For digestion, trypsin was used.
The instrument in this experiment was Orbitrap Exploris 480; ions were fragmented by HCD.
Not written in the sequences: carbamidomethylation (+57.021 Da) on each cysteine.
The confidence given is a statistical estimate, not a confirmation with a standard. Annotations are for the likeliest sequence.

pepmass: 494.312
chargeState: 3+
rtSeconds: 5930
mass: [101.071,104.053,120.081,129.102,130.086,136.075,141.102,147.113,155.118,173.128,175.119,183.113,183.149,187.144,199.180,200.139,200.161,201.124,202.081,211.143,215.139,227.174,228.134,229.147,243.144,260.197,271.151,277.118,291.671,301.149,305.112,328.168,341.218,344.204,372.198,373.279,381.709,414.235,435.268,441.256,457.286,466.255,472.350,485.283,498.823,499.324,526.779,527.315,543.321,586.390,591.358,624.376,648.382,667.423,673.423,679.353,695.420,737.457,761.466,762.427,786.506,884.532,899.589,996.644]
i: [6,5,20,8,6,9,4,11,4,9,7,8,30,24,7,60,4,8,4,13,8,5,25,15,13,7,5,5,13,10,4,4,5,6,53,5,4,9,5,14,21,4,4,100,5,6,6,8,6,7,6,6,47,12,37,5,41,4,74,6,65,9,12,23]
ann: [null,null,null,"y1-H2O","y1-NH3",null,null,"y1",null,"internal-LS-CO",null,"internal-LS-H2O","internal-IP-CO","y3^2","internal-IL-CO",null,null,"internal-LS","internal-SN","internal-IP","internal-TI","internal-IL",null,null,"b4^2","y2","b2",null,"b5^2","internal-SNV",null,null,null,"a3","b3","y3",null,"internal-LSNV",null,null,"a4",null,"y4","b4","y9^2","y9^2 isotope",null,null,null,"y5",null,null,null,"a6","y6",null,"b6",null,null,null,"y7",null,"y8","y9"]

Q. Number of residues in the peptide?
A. Its length is 13 residues.

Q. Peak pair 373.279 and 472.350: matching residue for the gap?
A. Difference 99.071, in line with valine (V) (residue mass 99.068).

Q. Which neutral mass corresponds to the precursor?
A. 1479.914 Da, obtained as 3 × (m/z − 1.00728).

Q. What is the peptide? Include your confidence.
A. RNTIPILSNVLLK
Match confidence: almost certain
Looks chimeric with: NILGGVIFR (2+, m/z 494.80): y1 175.12, b2 228.13, b3 341.22, y3 435.27, y5 591.36, y6 648.38, y7 761.47